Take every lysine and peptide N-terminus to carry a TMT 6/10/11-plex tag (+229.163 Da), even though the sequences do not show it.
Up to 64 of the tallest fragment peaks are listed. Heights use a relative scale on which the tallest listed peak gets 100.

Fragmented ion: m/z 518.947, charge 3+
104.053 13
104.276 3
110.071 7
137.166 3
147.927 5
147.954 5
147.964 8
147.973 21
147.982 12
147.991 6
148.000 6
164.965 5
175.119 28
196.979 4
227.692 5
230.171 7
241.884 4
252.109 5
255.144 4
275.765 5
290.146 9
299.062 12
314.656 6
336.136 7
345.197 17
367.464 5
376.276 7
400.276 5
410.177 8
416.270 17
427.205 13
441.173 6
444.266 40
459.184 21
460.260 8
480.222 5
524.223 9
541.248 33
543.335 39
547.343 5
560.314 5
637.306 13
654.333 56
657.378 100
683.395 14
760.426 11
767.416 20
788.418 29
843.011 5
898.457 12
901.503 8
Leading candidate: DVVNMLLNHDR
ID confidence: very high, 99%
PTMs: only the fixed ones
Chemical formula: C63[13C]4H112N19[15N]O20S
Theoretical neutral mass: 1553.8187 Da
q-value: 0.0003
Protein: Alpha-1,4 glucan phosphorylase (PYGB, A0A8I3Q024)
Organism: Canis lupus
Measured neutral mass: 1553.819 Da
Order not shown by the fragments: none
Ion assignments:
- 104.053: immonium M
- 110.071: immonium H
- 175.119: y1
- 230.171: whole tag
- 252.109: internal NH
- 290.146: y2
- 345.197: b1
- 410.177: y3-NH3
- 416.270: a2
- 427.205: y3
- 444.266: b2
- 480.222: internal LNHD
- 524.223: y4-NH3
- 541.248: y4
- 543.335: b3
- 637.306: y5-NH3
- 654.333: y5
- 657.378: b4
- 760.426: a5
- 767.416: y6
- 788.418: b5
- 898.457: y7
- 901.503: b6

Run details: Origin (species): Canis lupus familiaris. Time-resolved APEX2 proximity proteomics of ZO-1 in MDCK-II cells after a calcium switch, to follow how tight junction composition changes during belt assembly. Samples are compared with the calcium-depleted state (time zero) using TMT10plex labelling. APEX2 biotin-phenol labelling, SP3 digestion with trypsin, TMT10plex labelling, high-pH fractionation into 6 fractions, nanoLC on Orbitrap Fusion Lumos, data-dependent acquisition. The sample: strain: MDCK-II. The protease here was trypsin. Which instrument? Orbitrap Fusion Lumos.